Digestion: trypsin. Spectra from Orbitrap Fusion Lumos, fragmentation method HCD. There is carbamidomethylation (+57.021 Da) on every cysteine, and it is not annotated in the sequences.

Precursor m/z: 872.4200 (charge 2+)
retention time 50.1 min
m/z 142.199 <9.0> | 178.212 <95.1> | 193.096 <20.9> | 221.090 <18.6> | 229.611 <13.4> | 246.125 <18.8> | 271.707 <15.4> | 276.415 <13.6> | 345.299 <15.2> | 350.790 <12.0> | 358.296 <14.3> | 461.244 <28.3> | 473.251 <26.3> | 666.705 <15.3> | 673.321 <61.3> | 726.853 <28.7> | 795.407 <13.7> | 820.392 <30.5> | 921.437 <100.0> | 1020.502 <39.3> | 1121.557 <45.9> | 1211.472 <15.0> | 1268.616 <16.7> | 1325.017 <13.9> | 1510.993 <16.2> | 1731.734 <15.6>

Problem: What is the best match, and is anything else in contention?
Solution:
#1 GYAPSFTVTFPDGQTR - high

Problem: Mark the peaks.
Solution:
| m/z | ion |
|---|---|
| 461.244 | y4 |
| 673.321 | y6 |
| 820.392 | y7 |
| 921.437 | y8 |
| 1020.502 | y9 |
| 1121.557 | y10 |
| 1268.616 | y11 |
| 726.853 | y13^2 |
| 221.090 | b2 |
| 193.096 | a2 |

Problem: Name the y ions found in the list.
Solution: y4, y6, y7, y8, y9, y10, y11 and y13.